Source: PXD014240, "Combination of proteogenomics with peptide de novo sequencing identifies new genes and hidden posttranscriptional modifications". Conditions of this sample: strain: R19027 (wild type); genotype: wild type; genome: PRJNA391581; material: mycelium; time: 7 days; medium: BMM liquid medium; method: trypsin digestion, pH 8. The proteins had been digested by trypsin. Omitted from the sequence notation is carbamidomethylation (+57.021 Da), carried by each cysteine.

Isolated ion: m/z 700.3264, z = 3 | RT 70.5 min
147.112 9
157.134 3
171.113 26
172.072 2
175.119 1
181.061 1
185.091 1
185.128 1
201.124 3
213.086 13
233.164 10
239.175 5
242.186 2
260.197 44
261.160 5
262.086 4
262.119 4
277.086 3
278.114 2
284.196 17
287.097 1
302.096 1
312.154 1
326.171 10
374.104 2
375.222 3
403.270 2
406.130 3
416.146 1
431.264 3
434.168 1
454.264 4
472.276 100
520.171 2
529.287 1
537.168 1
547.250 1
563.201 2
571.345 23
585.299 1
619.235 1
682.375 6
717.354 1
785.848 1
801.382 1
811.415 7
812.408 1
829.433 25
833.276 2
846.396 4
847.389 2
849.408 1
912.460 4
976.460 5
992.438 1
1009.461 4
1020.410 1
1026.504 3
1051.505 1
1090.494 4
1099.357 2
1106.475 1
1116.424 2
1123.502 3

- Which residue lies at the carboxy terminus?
  K (lysine).

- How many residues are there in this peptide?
  Number of residues: 18.

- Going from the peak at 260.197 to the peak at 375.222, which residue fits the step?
  The spacing comes out at 115.025. That corresponds to aspartate (D), residue mass 115.027.

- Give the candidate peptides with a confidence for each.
  * VALFNGDEYNM(ox)EEVPDLK 0.99

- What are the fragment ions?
  147.112,y(1)+
157.134,int. AL-CO
171.113,b(2)+
172.072,int. NG
185.091,int. PD-CO
185.128,int. AL
213.086,int. PD
233.164,int. LF-CO
242.186,y(2)-H2O+
260.197,y(2)+
261.160,int. LF
262.086,int. NM(ox)
262.119,int. FN
277.086,int. M(ox)E
278.114,int. YN
284.196,b(3)+
287.097,int. NGD
302.096,int. GDE
312.154,int. VPD
326.171,int. EVP
375.222,y(3)+
403.270,a(4)+
406.130,int. M(ox)EE
431.264,b(4)+
434.168,int. FNGD
454.264,y(4)-H2O+
472.276,y(4)+
520.171,int. NM(ox)EE
571.345,y(5)+
585.299,b(6)-NH3+
682.375,y(6)-H2O+
717.354,b(7)+
811.415,y(7)-H2O+
812.408,y(7)-NH3+
829.433,y(7)+
846.396,b(8)+
912.460,y(8)-CH4SO+
976.460,y(8)+
992.438,b(9)-NH3+
1009.461,b(9)+
1026.504,y(9)-CH4SO+
1106.475,b(10)-NH3+
1123.502,b(10)+

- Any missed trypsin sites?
  Missed cleavages: none.

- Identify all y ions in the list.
  y1, y2, y3, y4, y5, y7 and y8.